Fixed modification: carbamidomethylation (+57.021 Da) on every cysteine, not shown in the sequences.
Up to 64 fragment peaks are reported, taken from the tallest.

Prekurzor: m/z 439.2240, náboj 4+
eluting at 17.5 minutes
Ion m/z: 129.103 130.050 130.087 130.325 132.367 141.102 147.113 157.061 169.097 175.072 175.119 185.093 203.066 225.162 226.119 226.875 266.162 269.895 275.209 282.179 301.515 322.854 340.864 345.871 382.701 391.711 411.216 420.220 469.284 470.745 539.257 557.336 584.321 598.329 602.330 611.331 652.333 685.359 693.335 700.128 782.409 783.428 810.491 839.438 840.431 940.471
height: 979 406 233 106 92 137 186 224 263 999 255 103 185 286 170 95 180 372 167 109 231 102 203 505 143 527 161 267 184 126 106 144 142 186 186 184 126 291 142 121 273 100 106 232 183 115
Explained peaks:
147.113 y1 +K
275.209 y2 +K
469.284 y4 +GH
598.329 y5 +E
685.359 y6 +S
782.409 y7 +P
391.711 y7++
839.438 y8 +G
420.220 y8++
940.471 y9 +T
470.745 y9++
611.331 y12++ +PAL
203.066 b2 +DS
129.103 y1-H2O
130.087 y1-NH3
382.701 y7-H2O++
411.216 y8-H2O++
602.330 y12-H2O++
175.072 a2
141.102 internal PA-CO
169.097 internal PA
185.093 internal PS
266.162 internal HK
282.179 internal PAL
Plausible peptides: {"DSSDKPALTGPSEGHKK": 0.99}
Theoretical neutral mass: 1752.8642 Da
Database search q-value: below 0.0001
Precursor neutral mass: 1752.867 Da

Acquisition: The sample derives from Streptomyces peucetius subsp. caesius. Proteolytic enzyme: trypsin. Fragment spectra were generated by HCD and measured on Q Exactive HF.